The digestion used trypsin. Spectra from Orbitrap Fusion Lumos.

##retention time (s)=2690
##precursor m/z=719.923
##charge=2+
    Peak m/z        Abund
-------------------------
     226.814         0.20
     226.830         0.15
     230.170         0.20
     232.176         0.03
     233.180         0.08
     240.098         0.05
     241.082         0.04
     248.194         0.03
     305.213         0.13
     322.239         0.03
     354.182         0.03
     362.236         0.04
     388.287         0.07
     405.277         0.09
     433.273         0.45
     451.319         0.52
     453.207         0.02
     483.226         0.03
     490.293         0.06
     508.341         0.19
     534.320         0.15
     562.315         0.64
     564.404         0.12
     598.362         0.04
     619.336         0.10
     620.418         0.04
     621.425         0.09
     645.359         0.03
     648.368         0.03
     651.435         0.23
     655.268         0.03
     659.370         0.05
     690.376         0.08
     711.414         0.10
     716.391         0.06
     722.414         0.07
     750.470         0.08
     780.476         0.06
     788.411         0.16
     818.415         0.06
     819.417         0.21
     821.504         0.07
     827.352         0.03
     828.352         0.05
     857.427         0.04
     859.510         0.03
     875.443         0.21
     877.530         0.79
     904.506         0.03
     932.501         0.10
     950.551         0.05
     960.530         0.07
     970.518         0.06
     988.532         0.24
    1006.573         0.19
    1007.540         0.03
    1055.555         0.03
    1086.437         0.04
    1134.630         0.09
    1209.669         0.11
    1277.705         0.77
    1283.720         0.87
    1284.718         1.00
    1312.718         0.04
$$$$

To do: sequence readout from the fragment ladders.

With a charge of 2+, the precursor at m/z 719.923 amounts to 1437.831 Da as a neutral molecule.

y series, C-terminal residue first, counted from water plus a proton (19.018):
y1 451.319: +432.301 = K(+304.21)
y2 564.404: +113.085 = L/I
y3 651.435: +87.031 = S
y4 780.476: +129.041 = E
y5 877.530: +97.054 = P
y6 1006.573: +129.043 = E
From the last y ion up to MH+: 432.27 = Q with the terminal +304.21

We read the b series from the N-terminus, starting from a proton (1.007):
b1 433.273: +432.266 = Q with the terminal +304.21
b2 562.315: +129.042 = E
b3 659.370: +97.055 = P
b4 788.411: +129.041 = E
b5 875.443: +87.032 = S
b6 988.532: +113.089 = L/I
Subtract the last b ion from the whole peptide (MH+, less water): 432.30 = K(+304.21)

Spectrum assigned to (tmtpro)-QEPESIK(tmtpro) (calc. 1437.832 Da). Caveat: nothing in these steps tells L from I.

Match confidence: 99%
Annotated peaks: 451.32 y1 | 564.40 y2 | 651.44 y3 | 780.48 y4 | 877.53 y5 | 1006.57 y6 | 433.27 b1 | 562.32 b2 | 659.37 b3 | 788.41 b4 | 875.44 b5 | 988.53 b6 | 857.43 b5-H2O | 970.52 b6-H2O | 405.28 a1 | 534.32 a2 | 960.53 a6 | 711.41 precursor-NH3^2 | 305.21 intact tag